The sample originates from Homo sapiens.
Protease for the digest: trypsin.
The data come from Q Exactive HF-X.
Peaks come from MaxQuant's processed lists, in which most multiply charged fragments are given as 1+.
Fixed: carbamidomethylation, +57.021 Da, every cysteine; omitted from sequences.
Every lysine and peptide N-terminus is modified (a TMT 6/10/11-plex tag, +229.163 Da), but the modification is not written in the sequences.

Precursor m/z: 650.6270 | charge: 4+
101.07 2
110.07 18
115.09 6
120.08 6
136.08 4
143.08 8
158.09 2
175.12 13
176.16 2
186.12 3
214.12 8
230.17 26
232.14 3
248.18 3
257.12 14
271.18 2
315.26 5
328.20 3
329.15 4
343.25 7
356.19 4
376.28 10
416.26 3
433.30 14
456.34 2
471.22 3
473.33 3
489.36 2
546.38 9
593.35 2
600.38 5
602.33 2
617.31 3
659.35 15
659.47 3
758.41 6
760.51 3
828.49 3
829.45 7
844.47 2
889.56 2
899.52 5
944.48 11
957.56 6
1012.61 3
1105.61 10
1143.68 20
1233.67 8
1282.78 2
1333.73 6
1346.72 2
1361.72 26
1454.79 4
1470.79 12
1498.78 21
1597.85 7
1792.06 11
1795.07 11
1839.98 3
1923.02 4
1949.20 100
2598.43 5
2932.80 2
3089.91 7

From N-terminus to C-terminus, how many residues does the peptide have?
Length: 17 residues.

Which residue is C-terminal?
Lysine, written K.

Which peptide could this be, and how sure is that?
GTNDMKQQHVIETLIGK (very strong, 99%)

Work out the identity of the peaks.
  376.28 y1
  433.30 y2
  546.38 y3
  659.47 y4
  760.51 y5
  889.56 y6
  617.31 b4
  1105.61 b6
  1233.67 b7
  1361.72 b8
  1498.78 b9
  1597.85 b10
  1839.98 b12
  1923.02 b13-H2O
  1333.73 a8
  1470.79 a9
  101.07 immonium Q
  110.07 immonium H
  230.17 whole tag

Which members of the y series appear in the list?
y1, y2, y3, y4, y5 and y6.